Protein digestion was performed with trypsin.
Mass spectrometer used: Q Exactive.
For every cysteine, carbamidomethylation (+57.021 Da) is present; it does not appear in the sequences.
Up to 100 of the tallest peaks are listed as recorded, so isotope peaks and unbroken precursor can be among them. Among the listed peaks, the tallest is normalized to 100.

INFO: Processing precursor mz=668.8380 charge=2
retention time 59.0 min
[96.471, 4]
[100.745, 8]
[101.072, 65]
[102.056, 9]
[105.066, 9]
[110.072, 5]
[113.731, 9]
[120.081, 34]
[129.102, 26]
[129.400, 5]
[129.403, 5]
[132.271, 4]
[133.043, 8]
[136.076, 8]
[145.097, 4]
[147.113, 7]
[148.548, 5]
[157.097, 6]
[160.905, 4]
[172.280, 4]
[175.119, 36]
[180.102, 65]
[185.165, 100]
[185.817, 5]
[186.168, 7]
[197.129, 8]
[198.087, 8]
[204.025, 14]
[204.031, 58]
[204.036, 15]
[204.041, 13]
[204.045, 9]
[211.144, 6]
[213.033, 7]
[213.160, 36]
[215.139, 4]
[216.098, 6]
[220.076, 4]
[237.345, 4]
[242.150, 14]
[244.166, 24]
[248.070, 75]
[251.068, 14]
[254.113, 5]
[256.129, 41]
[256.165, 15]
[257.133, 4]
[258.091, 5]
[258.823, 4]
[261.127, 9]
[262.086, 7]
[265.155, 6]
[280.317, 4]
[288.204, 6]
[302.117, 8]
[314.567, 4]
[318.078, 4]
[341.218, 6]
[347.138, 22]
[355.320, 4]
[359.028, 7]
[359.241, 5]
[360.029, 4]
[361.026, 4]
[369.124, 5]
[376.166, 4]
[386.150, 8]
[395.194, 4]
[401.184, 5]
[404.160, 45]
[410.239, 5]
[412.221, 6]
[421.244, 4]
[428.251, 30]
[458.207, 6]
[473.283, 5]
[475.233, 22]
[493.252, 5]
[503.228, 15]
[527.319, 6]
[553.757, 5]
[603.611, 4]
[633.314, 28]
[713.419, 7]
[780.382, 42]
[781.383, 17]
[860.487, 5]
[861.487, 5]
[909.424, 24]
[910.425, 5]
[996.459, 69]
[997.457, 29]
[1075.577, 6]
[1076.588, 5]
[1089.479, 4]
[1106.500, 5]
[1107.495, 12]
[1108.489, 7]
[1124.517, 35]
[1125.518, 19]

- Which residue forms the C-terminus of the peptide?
  R, arginine.

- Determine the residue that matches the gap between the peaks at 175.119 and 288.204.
  Taking the difference yields 113.085, in agreement with leucine or isoleucine (L/I), residue mass 113.084.

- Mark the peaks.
    175.119 y(1) +R
  288.204 y(2) +I
  359.241 y(3) +A
  473.283 y(4) +N
  633.314 y(5) +C
  780.382 y(6) +F
  909.424 y(7) +E
  996.459 y(8) +S
  1124.517 y(9) +Q
  213.160 b(2) +VL
  341.218 b(3) +Q
  428.251 b(4) +S
  1106.500 y(9)-H2O
  1107.495 y(9)-NH3
  553.757 y(9)-H2O 2+
  410.239 b(4)-H2O
  185.165 a(2)
  101.072 immonium Q
  102.056 immonium E
  120.081 immonium F
  133.043 immonium C(cam)
  186.168 a(2) isotope
  781.383 y(6) isotope
  910.425 y(7) isotope
  997.457 y(8) isotope
  1108.489 y(9)-NH3 isotope
  1125.518 y(9) isotope

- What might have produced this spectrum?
  VLQSEFCNAIR 0.99

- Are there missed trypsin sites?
  Zero.

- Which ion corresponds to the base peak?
  m/z: 185.165 | Ion: a(2) | Description: the first 2 residues (VL), charge 1+, minus CO